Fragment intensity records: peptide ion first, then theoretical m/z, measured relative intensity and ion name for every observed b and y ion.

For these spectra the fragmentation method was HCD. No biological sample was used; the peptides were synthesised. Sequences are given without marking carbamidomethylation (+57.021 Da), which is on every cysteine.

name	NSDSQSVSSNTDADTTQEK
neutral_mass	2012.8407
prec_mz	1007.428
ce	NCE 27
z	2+
#m/e|RelativeIntensity|Ion
1296.555|100|y12
1482.655|29|y14
1209.523|28|y11
1395.623|23|y13
1122.491|14|y10
606.309|13|y5
792.373|13|y7
1008.448|13|y9
721.336|12|y6
907.400|12|y8
202.082|11|b2
619.232|11|b6
718.300|11|b7
532.200|10|b5
404.141|9|b4
505.262|8|y4
317.109|7|b3
276.155|6|y2
404.214|5|y3
805.332|4|b8
1610.714|4|y15
147.113|3|y1
849.377|3|y16++
1697.746|3|y16
805.861|2|y15++
1107.455|2|b11
1222.482|2|b12
1408.546|2|b14
892.364|1|b9
950.406|1|y18++

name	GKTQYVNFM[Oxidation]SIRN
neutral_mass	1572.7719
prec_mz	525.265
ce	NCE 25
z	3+
#m/e|RelativeIntensity|Ion
489.278|100|y4
392.195|50|y6++
636.313|40|y5
578.293|24|b5
791.405|21|b7
289.162|20|y2
783.382|16|y6
402.246|15|y3
449.216|15|y7++
677.362|15|b6
897.425|14|y7
186.124|12|b2
318.660|12|y5++
469.740|12|b8++
415.230|11|b4
133.061|8|y1
938.473|8|b8
396.206|7|b7++
498.750|7|y8++
543.258|6|b9++
339.184|5|b6++
580.282|5|y9++
721.366|4|b12++
245.143|3|y4++
289.650|3|b5++
287.171|2|b3
694.835|1|y11++

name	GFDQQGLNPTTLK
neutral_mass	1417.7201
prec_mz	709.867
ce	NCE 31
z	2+
#m/e|RelativeIntensity|Ion
843.493|100|y8
559.345|88|y5
673.388|41|y6
205.097|31|b2
971.552|31|y9
320.124|22|b3
361.245|18|y3
786.472|16|y7
147.113|14|y1
260.197|14|y2
1214.638|10|y11
448.183|9|b4
576.241|7|b5
462.292|5|y4
1099.611|4|y10
633.263|2|b6
746.347|2|b7
860.390|1|b8

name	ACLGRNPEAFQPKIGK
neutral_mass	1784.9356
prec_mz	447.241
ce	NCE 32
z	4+
#m/e|RelativeIntensity|Ion
542.366|100|y5
232.075|35|b2
317.218|25|y3
204.134|13|y2
721.399|11|y13++
888.530|11|y8
147.113|10|y1
271.687|10|y5++
481.269|10|y13+++
672.325|10|b6
817.493|10|y7
372.213|9|y10+++
518.963|9|y14+++
445.313|8|y4
449.714|6|b8++
898.420|6|b8
670.425|5|y6
557.816|4|y10++
409.250|3|y7++
444.769|3|y8++
335.716|1|y6++
777.941|1|y14++
969.457|1|b9

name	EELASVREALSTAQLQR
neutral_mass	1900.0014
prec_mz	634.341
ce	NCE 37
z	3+
#m/e|RelativeIntensity|Ion
821.965|100|y15++
765.423|81|y14++
729.905|63|y13++
175.119|42|y1
615.357|41|y5
803.437|40|y7
544.320|33|y4
259.092|31|b2
716.405|25|y6
686.389|18|y12++
416.262|17|y3
886.487|13|y16++
916.521|13|y8
303.178|7|y2
914.458|5|b8
987.558|5|y9
1116.601|5|y10
985.495|4|b9

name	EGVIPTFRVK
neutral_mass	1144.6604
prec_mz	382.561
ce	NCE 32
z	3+
#m/e|RelativeIntensity|Ion
650.398|100|y5
374.229|98|y6++
549.351|49|y4
747.451|27|y6
325.703|5|y5++
402.282|5|y3
147.113|4|y1
187.071|3|b2
430.771|3|y7++
246.181|2|y2
286.140|2|b3
275.179|1|y4++

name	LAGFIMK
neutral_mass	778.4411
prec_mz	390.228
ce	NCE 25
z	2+
#m/e|RelativeIntensity|Ion
666.364|100|y6
595.327|97|y5
185.128|28|b2
278.153|25|y2
147.113|13|y1
633.343|10|b6
391.237|9|y3
389.218|8|b4
538.306|4|y4
242.150|2|b3

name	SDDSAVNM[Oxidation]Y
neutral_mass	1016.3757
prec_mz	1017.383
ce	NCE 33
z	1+
#m/e|RelativeIntensity|Ion
443.159|100|y3
476.162|89|b5
329.117|83|y2
318.093|45|b3
575.231|35|b6
405.125|28|b4
203.066|27|b2
689.274|14|b7